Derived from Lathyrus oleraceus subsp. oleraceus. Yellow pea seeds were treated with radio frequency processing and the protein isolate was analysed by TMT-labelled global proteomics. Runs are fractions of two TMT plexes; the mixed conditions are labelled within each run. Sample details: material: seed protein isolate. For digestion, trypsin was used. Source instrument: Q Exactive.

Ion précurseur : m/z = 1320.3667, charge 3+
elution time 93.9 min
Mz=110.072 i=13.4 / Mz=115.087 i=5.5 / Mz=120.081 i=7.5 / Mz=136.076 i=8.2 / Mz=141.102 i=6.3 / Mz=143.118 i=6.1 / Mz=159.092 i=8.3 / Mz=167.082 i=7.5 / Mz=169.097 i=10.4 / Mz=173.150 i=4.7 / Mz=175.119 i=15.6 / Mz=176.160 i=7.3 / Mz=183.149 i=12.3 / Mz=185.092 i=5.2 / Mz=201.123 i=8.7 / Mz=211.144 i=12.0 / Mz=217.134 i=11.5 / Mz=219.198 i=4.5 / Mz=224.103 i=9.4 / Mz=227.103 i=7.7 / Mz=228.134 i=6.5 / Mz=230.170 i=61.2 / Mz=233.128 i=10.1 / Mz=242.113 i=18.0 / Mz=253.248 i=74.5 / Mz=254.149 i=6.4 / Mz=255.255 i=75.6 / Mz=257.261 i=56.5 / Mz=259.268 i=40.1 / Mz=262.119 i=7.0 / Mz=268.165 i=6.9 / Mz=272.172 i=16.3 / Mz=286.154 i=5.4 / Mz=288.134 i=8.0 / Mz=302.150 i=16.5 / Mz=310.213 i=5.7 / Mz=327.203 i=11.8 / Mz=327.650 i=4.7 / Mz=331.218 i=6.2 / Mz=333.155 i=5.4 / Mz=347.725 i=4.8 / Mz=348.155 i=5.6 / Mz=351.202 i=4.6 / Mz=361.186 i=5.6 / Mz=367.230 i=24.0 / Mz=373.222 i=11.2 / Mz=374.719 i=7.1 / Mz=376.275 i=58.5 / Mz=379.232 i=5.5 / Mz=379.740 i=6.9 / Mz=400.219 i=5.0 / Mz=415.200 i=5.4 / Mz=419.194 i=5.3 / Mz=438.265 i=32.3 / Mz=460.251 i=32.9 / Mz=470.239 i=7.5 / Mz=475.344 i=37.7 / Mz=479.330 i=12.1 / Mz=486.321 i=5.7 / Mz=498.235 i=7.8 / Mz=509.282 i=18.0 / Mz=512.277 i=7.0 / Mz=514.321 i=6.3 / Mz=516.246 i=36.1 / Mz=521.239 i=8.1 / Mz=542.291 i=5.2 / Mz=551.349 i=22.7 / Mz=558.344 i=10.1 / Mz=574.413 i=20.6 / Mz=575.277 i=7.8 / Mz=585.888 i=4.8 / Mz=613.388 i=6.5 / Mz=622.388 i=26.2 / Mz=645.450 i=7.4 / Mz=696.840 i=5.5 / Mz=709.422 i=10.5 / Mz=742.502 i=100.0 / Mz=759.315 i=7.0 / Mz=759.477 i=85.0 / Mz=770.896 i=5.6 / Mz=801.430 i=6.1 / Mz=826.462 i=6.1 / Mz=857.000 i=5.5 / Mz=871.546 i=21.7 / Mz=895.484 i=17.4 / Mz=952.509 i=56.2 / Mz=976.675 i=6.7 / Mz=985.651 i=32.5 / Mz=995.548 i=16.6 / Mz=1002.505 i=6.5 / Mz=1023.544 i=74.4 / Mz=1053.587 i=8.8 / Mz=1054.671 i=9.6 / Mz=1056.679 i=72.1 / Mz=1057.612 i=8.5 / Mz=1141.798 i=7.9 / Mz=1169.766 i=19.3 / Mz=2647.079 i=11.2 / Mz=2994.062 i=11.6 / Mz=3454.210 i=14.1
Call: (+229.16)-HALASGEGAPFGVDIATGGIADSFANFVWEPAVVK(+229.16)
Assignment confidence: fairly confident
Other candidates: -
Modified residues: a TMT 6/10/11-plex tag on the N-terminus and a TMT 6/10/11-plex tag on K35 | Chemical formula: C177[13C]8H278N42[15N]2O52 | Calculated monoisotopic mass: 3958.0671 Da | Error: +2.8 ppm | Matched intensity: 42% | Bond coverage: 14 of 34 | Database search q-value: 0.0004 | Protein: T-complex protein 1 subunit eta (KIW84_020727, A0A9D4YAC2) | Residues whose order the peaks leave open: G6-E7, P10-W29
Labelled peaks: 376.275 (y1), 475.344 (y2), 574.413 (y3), 645.450 (y4), 742.502 (y5), 871.546 (y6), 367.230 (b1), 438.265 (b2), 551.349 (b3), 622.388 (b4), 709.422 (b5), 895.484 (b7), 952.509 (b8), 1023.544 (b9), 512.277 (b9++), 374.719 (b6-H2O++), 995.548 (a9), 228.134 (internal GGI), 268.165 (internal PAV), 302.150 (internal PFG), 333.155 (internal FAN), 361.186 (internal NFV), 415.200 (internal VWE), 419.194 (internal FGVD), 516.246 (internal PFGVD), 110.072 (immonium H), 120.081 (immonium F), 159.092 (immonium W), 230.170 (tag ion)